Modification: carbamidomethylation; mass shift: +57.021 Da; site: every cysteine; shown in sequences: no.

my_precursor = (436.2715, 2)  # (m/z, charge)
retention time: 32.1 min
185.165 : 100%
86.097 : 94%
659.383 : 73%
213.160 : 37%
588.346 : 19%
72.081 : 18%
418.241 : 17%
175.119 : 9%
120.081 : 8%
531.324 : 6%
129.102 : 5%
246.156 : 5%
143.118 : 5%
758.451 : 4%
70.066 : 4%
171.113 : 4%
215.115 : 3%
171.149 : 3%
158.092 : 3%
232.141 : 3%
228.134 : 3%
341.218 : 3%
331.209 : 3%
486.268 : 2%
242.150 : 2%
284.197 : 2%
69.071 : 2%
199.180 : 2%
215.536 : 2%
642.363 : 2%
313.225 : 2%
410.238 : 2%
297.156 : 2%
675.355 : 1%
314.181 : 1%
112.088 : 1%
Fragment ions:
175.119,y1 +R
232.141,y2 +G
331.209,y3 +V
418.241,y4 +S
531.324,y5 +I
588.346,y6 +G
659.383,y7 +A
758.451,y8 +V
213.160,b2 +IV
284.197,b3 +A
341.218,b4 +G
158.092,y1-NH3
215.115,y2-NH3
314.181,y3-NH3
642.363,y7-NH3
185.165,a2
313.225,a4
143.118,int(VA-CO)
171.113,int(VA)
228.134,int(VAG)
242.150,int(AGI)
72.081,imm V
86.097,imm L/I
112.088,imm R-NH3
Sequence: IVAGISVGR
Probability correct: 0.99
Modified residues: none
Formula: C38H70N12O11
Monoisotopic mass: 870.5287 Da
Intensity explained: 92%
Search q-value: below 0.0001
Species: Frankia alni
Order not fixed by the main ion series: none

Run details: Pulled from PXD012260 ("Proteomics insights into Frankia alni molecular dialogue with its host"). Taxon: Frankia alni ACN14a. Conditions of this sample: strain: ACN14a. Peptides were produced with trypsin as the protease. These spectra were measured on Q Exactive.